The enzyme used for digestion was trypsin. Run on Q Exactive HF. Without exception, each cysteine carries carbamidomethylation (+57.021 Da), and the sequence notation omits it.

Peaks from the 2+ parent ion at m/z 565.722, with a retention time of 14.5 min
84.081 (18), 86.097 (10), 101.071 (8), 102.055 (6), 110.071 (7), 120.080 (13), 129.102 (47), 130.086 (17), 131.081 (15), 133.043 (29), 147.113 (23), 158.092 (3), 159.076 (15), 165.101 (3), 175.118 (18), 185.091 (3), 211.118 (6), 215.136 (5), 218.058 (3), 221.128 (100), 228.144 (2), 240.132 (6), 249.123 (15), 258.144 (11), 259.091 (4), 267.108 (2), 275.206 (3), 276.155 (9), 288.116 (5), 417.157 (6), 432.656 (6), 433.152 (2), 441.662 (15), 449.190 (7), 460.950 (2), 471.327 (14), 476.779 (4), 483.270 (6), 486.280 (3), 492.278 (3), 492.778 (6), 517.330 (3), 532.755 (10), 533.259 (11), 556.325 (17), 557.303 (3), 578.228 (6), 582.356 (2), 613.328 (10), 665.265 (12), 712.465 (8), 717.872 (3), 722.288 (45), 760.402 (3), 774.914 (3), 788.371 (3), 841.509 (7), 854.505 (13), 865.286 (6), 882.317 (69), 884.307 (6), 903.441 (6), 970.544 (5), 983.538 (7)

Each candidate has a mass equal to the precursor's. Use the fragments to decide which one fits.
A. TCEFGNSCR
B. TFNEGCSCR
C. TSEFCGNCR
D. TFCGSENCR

(D)
Per candidate, the matched b and y ions number 1 for A, 4 for B, 2 for C and 8 for D.

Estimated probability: 0.99
Peak assignments:
a2 221.128
y7 882.317
y6 722.288
imm C(cam) 133.043
y1 175.118
y7^2 441.662
b2 249.123
imm F 120.080
y5 665.265
y3 449.190
y7-NH3 865.286
imm E 102.055
y7-H2O^2 432.656
y4 578.228
y1-NH3 158.092
internal-CG 218.058
y7-NH3^2 433.152